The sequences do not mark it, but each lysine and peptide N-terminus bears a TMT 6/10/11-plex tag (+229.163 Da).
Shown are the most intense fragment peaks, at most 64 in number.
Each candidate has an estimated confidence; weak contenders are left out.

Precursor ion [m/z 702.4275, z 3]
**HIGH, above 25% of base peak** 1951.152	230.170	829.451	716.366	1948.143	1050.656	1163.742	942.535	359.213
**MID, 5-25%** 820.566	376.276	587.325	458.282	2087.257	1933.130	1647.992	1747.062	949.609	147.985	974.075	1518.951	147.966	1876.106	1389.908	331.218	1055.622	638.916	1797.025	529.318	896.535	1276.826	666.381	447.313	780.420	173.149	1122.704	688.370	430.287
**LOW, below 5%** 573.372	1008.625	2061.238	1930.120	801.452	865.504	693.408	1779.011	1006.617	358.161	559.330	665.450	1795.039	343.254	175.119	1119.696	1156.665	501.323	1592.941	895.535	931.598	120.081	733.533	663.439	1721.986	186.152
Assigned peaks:
376.276,y1+ +K
733.533,y2+ +K
820.566,y3+ +S
949.609,y4+ +E
1050.656,y5+ +T
1163.742,y6+ +L
1276.826,y7+ +I
638.916,y7++
1389.908,y8+ +L
1518.951,y9+ +E
1647.992,y10+ +E
1747.062,y11+ +V
359.213,b1+ +E
458.282,b2+ +V
587.325,b3+ +E
716.366,b4+ +E
829.451,b5+ +L
942.535,b6+ +I
1055.622,b7+ +L
1156.665,b8+ +T
865.504,b11++ +ESK
931.598,y4-H2O+
573.372,y6-H2O++
331.218,a1+
430.287,a2+
559.330,a3+
688.370,a4+
801.452,a5+
358.161,VEE internal
230.170,cleaved tag
Plausible peptides:
  EVEELILTESKK: 99%
PTMs: only the fixed ones; Calculated mass: 2104.2600 Da; Cleavages seen: 11 of 11; Protein's organism: Canis lupus; Measured neutral mass: 2104.261 Da

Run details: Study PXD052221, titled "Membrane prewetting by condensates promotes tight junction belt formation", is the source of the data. Source organism: Canis lupus familiaris. Recorded for this sample: strain: MDCK-II. Digestion protease: trypsin. The data come from Orbitrap Fusion Lumos.